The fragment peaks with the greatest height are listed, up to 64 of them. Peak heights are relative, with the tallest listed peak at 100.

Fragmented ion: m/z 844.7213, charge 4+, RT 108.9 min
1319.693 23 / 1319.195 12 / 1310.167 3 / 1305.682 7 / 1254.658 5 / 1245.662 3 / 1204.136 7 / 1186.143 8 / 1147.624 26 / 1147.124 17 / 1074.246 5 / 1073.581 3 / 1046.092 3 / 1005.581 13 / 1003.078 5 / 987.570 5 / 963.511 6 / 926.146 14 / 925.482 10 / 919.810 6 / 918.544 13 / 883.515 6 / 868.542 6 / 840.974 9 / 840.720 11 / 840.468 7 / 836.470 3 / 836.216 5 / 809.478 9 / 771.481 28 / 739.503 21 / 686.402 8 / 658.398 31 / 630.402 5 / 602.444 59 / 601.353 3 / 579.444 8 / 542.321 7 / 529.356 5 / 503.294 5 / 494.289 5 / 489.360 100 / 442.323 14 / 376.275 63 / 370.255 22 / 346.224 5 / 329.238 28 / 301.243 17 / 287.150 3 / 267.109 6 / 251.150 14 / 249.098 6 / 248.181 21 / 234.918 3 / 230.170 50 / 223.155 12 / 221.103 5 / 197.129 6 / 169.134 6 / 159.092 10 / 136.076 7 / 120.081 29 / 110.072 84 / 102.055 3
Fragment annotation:
376.275 → y1 +K(tmt)
489.360 → y2 +I
602.444 → y3 +L
739.503 → y4 +H
370.255 → y4^2+
868.542 → y5 +E
542.321 → y7^2+ +NT
1186.143 → y19^2+
329.238 → b1 +(tmt)-V
442.323 → b2 +L
529.356 → b3 +S
658.398 → b4 +E
771.481 → b5 +I
918.544 → b6 +F
1005.581 → b7 +S
809.478 → b12^2+
1046.092 → b17^2+
1147.124 → b19^2+ +SD
1204.136 → b20^2+ +N
1254.658 → b21^2+ +T
1319.195 → b22^2+ +E
925.482 → b23^3+ +H
987.570 → b7-18
1245.662 → b21-18^2+
301.243 → a1
630.402 → a4
840.468 → p-17^4+
169.134 → internal PV-28
197.129 → internal PV
223.155 → internal HL-28
249.098 → internal EH-18
251.150 → internal HL
267.109 → internal EH
102.055 → immonium E
110.072 → immonium H
120.081 → immonium F
230.170 → intact tag
840.720 → p-17^4+ isotope
840.974 → p-17^4+ 2nd isotope
1147.624 → b19^2+ isotope
1319.693 → b22^2+ isotope
Candidate: (tmt)-VLSEIFSPVLFRFPAASSDNTEHLIK(tmt)
Est. probability: 99%
Mods: a TMT 6/10/11-plex tag on the N-terminus and a TMT 6/10/11-plex tag on K26
Calculated monoisotopic mass: 3374.8644 Da
Precursor mass error: -2.5 ppm
Intensity explained: 85%
From protein: Phosphatidylinositol 3-kinase regulatory subunit alpha (Pik3r1, P26450)
Organism: Mus musculus
Observed mass: 3374.856 Da
Stretches of unproven order: P8-R12, F13-S17, S18-D19

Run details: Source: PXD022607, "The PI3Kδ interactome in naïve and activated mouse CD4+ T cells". Taxonomy: Mus musculus. Experimental condition: material: CD4+ T cell blasts; extract: streptavidin affinity purification; mixed: p110δ-AviTag vs control pull-down, unstimulated vs TCR-stimulated. The peptides result from digestion with trypsin. MS instrument: Q Exactive Plus | fragmentation: HCD.